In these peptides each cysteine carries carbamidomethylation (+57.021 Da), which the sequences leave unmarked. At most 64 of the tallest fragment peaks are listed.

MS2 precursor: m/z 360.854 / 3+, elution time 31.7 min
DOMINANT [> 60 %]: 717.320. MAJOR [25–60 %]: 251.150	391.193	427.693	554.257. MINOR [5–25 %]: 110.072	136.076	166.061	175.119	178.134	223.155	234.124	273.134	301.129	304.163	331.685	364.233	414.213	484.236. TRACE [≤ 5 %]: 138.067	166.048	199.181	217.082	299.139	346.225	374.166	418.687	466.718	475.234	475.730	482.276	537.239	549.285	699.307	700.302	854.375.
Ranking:
1) ILHYYSER - 99%
Modified residues: none
Theoretical neutral mass: 1079.5400 Da
Backbone bonds with an ion: 7 of 7
From protein: Guanylate cyclase soluble subunit beta-1 (GUCY1B1, Q02153)
Residues: 132-139
Protein's organism: Homo sapiens
Neutral mass: 1079.540 Da
Stretches of unproven order: none
Fragment assignments: 110.07 is immonium H | 136.08 is immonium Y | 175.12 is y1 | 199.18 is a2 | 217.08 is internal-SE | 223.16 is internal-LH-CO | 251.15 is internal-LH | 273.13 is internal-HY-CO | 301.13 is internal-HY | 304.16 is y2 | 346.23 is b3-H2O | 364.23 is b3 | 374.17 is y3-NH3 | 391.19 is y3 | 414.21 is internal-LHY | 418.69 is y6-H2O++ | 427.69 is y6++ | 475.23 is y7-H2O++ | 484.24 is y7++ | 554.26 is y4 | 699.31 is y5-H2O | 717.32 is y5 | 854.38 is y6

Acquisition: The sample originates from Homo sapiens. Fragmentation used: HCD.